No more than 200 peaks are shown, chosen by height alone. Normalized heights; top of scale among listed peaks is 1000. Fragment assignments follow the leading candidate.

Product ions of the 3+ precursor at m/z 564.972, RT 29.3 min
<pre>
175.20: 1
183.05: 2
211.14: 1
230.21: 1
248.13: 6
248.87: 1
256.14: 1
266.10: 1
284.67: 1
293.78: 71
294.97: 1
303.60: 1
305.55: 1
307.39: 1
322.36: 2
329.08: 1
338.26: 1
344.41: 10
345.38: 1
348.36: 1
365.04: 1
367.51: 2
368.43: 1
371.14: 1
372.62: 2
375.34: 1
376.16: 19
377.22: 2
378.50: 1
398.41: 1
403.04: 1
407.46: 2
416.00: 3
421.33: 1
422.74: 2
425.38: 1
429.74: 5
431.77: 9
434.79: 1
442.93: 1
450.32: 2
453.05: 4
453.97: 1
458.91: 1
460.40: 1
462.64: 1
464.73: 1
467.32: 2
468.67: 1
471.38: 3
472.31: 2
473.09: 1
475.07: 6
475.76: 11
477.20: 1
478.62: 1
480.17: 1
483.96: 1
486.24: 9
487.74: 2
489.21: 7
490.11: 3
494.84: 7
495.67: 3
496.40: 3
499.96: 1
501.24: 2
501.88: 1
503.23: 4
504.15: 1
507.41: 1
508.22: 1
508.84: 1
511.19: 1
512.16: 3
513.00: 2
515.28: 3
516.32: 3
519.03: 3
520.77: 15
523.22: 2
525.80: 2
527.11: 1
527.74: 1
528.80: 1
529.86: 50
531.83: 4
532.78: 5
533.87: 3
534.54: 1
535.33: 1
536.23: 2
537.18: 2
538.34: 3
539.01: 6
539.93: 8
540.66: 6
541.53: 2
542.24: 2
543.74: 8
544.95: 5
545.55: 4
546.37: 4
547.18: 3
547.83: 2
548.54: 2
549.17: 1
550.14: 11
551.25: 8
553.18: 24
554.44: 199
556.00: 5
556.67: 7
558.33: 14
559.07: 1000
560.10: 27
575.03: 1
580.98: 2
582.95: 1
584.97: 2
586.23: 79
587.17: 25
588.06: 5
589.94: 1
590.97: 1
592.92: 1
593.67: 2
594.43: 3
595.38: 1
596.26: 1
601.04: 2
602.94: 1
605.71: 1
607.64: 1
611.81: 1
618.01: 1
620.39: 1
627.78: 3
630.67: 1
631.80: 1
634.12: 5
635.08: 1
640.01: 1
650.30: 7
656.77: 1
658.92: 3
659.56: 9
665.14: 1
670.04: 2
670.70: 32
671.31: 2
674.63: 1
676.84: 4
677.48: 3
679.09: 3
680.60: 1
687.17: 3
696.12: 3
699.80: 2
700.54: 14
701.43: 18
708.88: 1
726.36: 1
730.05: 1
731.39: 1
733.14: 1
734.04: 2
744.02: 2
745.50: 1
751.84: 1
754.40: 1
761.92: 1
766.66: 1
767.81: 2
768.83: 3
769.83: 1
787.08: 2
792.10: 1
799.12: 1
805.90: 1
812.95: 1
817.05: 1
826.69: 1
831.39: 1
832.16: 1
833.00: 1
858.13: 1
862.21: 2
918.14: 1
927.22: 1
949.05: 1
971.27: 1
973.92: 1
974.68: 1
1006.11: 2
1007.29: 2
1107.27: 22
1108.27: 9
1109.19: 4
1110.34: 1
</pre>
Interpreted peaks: [(586.23, "y(3)"), (293.78, "y(3)(2+)"), (1107.27, "b(8)"), (554.44, "b(8)(2+)"), (559.07, "precursor-H2O(3+)"), (587.17, "y(3) M+1"), (1108.27, "b(8) M+1")]
Proposed sequence: [+229.1629]-C[+57.0215]ESQQSGTPLK[+229.1629]
Conf.: 90%
Lower-ranked matches: none close
Mods: a TMT 6/10/11-plex tag on the N-terminus, carbamidomethylation on C1 and a TMT 6/10/11-plex tag on K11 | Calculated mass: 1691.8918 Da | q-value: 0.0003 | Protein's organism: Mus musculus | Observed mass: 1691.894 Da

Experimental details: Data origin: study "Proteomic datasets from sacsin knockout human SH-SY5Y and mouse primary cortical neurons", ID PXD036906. Derived from Mus musculus. Digestion was done with trypsin. Frag. method: CID. Fragments were measured at unit resolution, so match them within 0.5 m/z.